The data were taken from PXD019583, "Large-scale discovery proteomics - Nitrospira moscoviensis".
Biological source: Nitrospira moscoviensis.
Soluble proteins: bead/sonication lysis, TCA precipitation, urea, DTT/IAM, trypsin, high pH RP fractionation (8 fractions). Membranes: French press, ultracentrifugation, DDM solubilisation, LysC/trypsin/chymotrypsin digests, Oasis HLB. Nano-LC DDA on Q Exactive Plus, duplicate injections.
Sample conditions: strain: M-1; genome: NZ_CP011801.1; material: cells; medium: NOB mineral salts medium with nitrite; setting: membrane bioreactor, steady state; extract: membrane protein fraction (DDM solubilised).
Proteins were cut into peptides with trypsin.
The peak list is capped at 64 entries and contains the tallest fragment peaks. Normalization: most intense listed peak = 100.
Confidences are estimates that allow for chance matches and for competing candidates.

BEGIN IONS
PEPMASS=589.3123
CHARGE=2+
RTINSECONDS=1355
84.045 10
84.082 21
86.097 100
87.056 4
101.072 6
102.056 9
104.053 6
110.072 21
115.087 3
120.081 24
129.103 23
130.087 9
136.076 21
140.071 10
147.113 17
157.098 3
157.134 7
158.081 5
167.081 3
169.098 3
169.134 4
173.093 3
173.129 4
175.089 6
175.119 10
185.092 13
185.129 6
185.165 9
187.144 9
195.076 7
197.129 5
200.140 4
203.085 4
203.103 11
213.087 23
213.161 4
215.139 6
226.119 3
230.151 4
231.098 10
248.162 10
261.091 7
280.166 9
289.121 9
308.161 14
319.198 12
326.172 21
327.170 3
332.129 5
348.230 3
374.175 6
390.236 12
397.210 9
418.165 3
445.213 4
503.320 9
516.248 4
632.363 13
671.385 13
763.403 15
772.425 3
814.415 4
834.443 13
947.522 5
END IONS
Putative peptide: ETLAMELAATK (99%)
Molecular formula: C50H88N12O18S; Mass error: +3.4 ppm; Explained intensity: 65%; Cleavages seen: 9 of 10; Species: Nitrospira moscoviensis; Precursor neutral mass: 1176.610 Da
Ion assignments: 147.113 y(1); 248.162 y(2); 319.198 y(3); 390.236 y(4); 503.320 y(5); 632.363 y(6); 763.403 y(7); 834.443 y(8); 947.522 y(9); 231.098 b(2); 129.103 y(1)-H2O; 130.087 y(1)-NH3; 230.151 y(2)-H2O; 213.087 b(2)-H2O; 326.172 b(3)-H2O; 397.210 b(4)-H2O; 102.056 a(1); 203.103 a(2); 157.134 internal-LA-CO; 173.093 internal-AT; 175.089 internal-AM-CO; 185.129 internal-LA; 187.144 internal-TL-CO; 197.129 internal-TL-H2O; 203.085 internal-AM; 215.139 internal-TL; 261.091 internal-ME; 332.129 internal-AME; 374.175 internal-MEL; 445.213 internal-LAME; 84.045 imm E-H2O; 84.082 imm K-NH3; 86.097 imm L/I; 104.053 imm M